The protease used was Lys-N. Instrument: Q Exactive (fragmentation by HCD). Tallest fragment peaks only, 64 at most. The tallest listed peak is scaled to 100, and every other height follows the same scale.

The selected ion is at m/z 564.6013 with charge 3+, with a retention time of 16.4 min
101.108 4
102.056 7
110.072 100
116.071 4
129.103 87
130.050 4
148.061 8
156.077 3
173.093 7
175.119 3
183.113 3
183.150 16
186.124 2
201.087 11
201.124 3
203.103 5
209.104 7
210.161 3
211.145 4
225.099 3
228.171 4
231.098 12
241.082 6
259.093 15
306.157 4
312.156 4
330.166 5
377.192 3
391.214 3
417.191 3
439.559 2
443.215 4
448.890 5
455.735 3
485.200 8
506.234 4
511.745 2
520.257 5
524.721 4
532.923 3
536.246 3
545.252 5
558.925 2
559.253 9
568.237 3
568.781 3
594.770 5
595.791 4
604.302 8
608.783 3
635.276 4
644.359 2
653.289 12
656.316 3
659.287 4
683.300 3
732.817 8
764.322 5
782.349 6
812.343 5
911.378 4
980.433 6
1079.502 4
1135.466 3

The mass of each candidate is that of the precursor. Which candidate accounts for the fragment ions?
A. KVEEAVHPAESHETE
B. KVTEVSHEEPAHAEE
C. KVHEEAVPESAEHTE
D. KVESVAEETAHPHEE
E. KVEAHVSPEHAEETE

Final answer: B, KVTEVSHEEPAHAEE.

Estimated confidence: very high, 99%
Interpreted peaks: 110.07: imm(H), 259.09: y_2-H2O, 231.10: TE internal, 653.29: y_6, 201.09: AE internal, 148.06: y_1, 604.30: b_11++, 732.82: y_13++, 485.20: y_4, 209.10: AH internal, 173.09: AE-CO internal, 102.06: imm(E), 782.35: y_14++, 764.32: y_7-H2O, 203.10: TE-CO internal, 520.26: b_9++, 330.17: VTE internal, 211.15: b_2-NH3, 312.16: VTE-H2O internal, 306.16: PAH internal, 595.79: b_11-NH3++, 228.17: b_2, 911.38: y_8, 506.23: PAHAE internal, 130.05: y_1-H2O, 635.28: y_6-H2O, 524.72: y_9++, 101.11: a_1, 225.10: SH internal, 568.78: b_10++, 455.74: b_8++, 201.12: VT internal, 183.11: VT-H2O internal, 210.16: b_2-H2O, 391.21: b_7++, 1135.47: y_10, 568.24: y_10++, 377.19: PAHA internal, 558.93: parent-NH3+++, 644.36: b_6, 511.75: b_9-NH3++